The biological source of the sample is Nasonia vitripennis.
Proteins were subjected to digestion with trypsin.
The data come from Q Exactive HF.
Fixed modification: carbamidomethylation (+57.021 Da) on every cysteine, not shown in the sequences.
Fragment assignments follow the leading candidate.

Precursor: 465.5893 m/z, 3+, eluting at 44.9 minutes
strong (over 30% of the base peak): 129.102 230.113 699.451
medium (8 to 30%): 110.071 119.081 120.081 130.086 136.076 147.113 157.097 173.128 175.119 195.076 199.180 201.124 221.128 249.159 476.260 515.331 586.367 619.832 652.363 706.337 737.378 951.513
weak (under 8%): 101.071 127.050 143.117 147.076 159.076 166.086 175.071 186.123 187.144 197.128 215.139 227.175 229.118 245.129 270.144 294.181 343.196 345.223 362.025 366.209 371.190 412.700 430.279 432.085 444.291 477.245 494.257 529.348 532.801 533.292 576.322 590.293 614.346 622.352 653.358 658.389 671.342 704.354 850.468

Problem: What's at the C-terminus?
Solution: Lysine [K].

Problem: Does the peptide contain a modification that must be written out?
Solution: Nope.

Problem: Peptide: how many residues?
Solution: It contains 13 residues.

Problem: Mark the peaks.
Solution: 120.081 = imm. F, 129.102 = a(2), 130.086 = y(1)-17, 147.113 = y(1), 157.097 = b(2), 294.181 = y(2), 476.260 = y(8)^2, 494.257 = y(4), 532.801 = y(9)^2, 576.322 = y(10)^2, 619.832 = y(11)^2, 622.352 = y(5), 737.378 = y(6), 850.468 = y(7), 951.513 = y(8)

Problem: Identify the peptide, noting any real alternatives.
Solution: GVSSITLDKEAFK (0.99)
Another precursor seems to contribute: TQLAAVIGR/2 at m/z 464.78, with 175.119 = y(1), 230.113 = b(2), 343.196 = b(3), 345.223 = y(3), 444.291 = y(4), 515.331 = y(5), 586.367 = y(6), 699.451 = y(7)